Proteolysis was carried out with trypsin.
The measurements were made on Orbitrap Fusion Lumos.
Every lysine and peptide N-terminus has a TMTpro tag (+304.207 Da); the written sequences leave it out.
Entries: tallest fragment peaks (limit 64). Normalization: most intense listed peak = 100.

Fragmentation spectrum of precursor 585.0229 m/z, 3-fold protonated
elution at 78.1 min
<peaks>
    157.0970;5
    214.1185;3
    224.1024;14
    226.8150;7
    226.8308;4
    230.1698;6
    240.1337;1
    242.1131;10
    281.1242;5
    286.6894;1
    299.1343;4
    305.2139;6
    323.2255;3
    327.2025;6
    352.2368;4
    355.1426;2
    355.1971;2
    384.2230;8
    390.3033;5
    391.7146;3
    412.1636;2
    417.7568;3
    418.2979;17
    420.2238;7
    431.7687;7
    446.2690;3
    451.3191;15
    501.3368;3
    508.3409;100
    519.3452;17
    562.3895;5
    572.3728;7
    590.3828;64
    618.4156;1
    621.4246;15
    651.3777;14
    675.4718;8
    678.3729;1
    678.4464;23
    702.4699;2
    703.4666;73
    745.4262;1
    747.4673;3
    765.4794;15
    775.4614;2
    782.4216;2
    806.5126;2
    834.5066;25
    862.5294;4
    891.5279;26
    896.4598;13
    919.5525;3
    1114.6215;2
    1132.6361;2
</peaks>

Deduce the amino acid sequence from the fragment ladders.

The precursor ion at m/z 585.0229 carries charge 3+, so its neutral mass is 1752.047 Da.

y ladder as read from the C-terminus, with water plus a proton (19.018) as the base:
y1 451.3191: +432.3013 = K(+304.21)
y2 508.3409: +57.0218 = G
y3 621.4246: +113.0837 = L/I
y4 678.4464: +57.0218 = G
y5 765.4794: +87.0330 = S
y6 862.5294: +97.0500 = P
y7 919.5525: +57.0231 = G
The last y ion falls 833.50 short of MH+, which corresponds to residues not identified by this step

Here is the b series, read from the N-terminus and starting from a proton (1.007):
b1 418.2979: +417.2906 = L/I with the terminal +304.21
b2 519.3452: +101.0473 = T
b3 590.3828: +71.0376 = A
b4 703.4666: +113.0838 = L/I
b5 834.5066: +131.0400 = M
b6 891.5279: +57.0213 = G
b? 1132.6361: +241.1082 = residues not identified by this step
From the last b ion to the whole peptide (MH+ - H2O): 602.41 = residues not identified by this step

The matched sequence, ITAIMGPSGIGK, has a theoretical mass of 1752.046 Da. The masses do not tell L from I, so that choice is not read from the ladders.

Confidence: 0.99
Matched peaks: 508.34 = y2; 703.47 = b4; 590.38 = b3; 891.53 = b6; 834.51 = b5; 678.45 = y4; 418.30 = b1; 519.35 = b2; 451.32 = y1; 765.48 = y5; 621.42 = y3; 224.10 = internal-GPS-H2O; 242.11 = internal-GPS; 675.47 = a4; 572.37 = b3-H2O; 431.77 = y6++; 305.21 = intact tag; 562.39 = a3; 390.30 = a1; 862.53 = y6; 299.13 = internal-GPSG; 919.55 = y7; 747.47 = y5-H2O; 501.34 = b2-H2O; 1132.64 = b9; 355.20 = internal-PSGI; 806.51 = a5; 1114.62 = b9-H2O